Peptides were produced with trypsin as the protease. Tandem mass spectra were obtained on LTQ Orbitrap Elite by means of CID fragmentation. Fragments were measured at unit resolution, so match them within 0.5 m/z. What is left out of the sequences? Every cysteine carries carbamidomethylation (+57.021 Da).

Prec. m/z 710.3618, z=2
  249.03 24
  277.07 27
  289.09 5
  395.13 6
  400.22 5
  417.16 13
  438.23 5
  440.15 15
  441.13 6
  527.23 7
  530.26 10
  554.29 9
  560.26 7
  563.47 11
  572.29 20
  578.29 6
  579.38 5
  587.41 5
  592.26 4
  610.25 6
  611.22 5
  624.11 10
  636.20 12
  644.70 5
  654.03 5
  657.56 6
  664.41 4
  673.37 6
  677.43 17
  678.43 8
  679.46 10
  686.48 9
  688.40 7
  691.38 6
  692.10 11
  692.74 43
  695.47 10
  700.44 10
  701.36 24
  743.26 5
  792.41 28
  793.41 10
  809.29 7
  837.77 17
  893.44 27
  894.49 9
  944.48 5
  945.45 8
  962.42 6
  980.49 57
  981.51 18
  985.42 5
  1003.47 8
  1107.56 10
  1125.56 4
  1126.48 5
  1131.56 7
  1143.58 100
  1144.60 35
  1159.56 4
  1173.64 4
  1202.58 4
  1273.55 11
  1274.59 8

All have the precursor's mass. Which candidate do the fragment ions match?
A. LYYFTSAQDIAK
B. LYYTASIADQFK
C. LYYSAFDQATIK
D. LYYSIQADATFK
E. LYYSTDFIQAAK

Answer: E, LYYSTDFIQAAK. Matching the b and y ions to the spectrum gives 11 for A, 8 for B, 10 for C, 11 for D and 18 for E.

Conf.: very strong, 99%
Peaks accounted for: 249.03 -> a2 | 277.07 -> b2 | 289.09 -> y3 | 400.22 -> y4-NH3 | 417.16 -> y4 | 440.15 -> b3 | 441.13 -> b3 isotope | 527.23 -> b4 | 530.26 -> y5 | 563.47 -> y10-H2O(2+) | 572.29 -> y10(2+) | 610.25 -> b5-H2O | 654.03 -> y11(2+) | 677.43 -> y6 | 678.43 -> y6 isotope | 701.36 -> prec-H2O(2+) | 743.26 -> b6 | 792.41 -> y7 | 793.41 -> y7 isotope | 893.44 -> y8 | 894.49 -> y8 isotope | 962.42 -> y9-H2O | 980.49 -> y9 | 981.51 -> y9 isotope | 985.42 -> b8-H2O | 1003.47 -> b8 | 1125.56 -> y10-H2O | 1126.48 -> y10-NH3 | 1131.56 -> b9 | 1143.58 -> y10 | 1144.60 -> y10 isotope | 1202.58 -> b10 | 1273.55 -> b11 | 1274.59 -> b11 isotope